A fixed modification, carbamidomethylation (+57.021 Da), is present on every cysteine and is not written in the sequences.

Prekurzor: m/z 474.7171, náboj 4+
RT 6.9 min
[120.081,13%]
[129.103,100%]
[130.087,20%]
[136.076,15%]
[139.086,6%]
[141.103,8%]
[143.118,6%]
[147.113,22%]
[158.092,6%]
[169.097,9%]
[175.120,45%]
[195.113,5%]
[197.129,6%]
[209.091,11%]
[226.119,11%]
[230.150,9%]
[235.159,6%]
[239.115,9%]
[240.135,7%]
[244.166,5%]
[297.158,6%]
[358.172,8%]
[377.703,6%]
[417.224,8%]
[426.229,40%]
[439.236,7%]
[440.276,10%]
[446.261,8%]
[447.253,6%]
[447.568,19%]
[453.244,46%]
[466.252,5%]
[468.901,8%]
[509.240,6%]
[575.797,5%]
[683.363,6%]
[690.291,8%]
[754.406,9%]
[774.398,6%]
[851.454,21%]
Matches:
1. NKDEKYNHIDESEM(ox)K	0.60
Observed mass: 1894.839 Da
Assignments:
[120.081,13%] [unknown]
[129.103,100%] [y1-H2O+]
[130.087,20%] [y1-NH3+]
[136.076,15%] [imm Y]
[139.086,6%] [unknown]
[141.103,8%] [unknown]
[143.118,6%] [unknown]
[147.113,22%] [y1+]
[158.092,6%] [unknown]
[169.097,9%] [unknown]
[175.120,45%] [unknown]
[195.113,5%] [unknown]
[197.129,6%] [unknown]
[209.091,11%] [unknown]
[226.119,11%] [b2-NH3+]
[230.150,9%] [y2-CH4SO+]
[235.159,6%] [unknown]
[239.115,9%] [unknown]
[240.135,7%] [unknown]
[244.166,5%] [unknown]
[297.158,6%] [unknown]
[358.172,8%] [b3+]
[377.703,6%] [unknown]
[417.224,8%] [unknown]
[426.229,40%] [unknown]
[439.236,7%] [unknown]
[440.276,10%] [unknown]
[446.261,8%] [unknown]
[447.253,6%] [unknown]
[447.568,19%] [unknown]
[453.244,46%] [unknown]
[466.252,5%] [unknown]
[468.901,8%] [unknown]
[509.240,6%] [unknown]
[575.797,5%] [unknown]
[683.363,6%] [unknown]
[690.291,8%] [y6-CH4SO+]
[754.406,9%] [unknown]
[774.398,6%] [unknown]
[851.454,21%] [unknown]

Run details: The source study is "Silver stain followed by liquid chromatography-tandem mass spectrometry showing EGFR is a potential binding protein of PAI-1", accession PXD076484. The biological source of the sample is Homo sapiens. Sample details: strain: Panc-1; material: pancreatic ductal adenocarcinoma cells; treatment: pull-down with bait Flag-PAI-1; extract: anti-Flag immunoprecipitate. The proteins underwent trypsin digestion. For these measurements the instrument was Q Exactive Plus and fragmentation was done by HCD.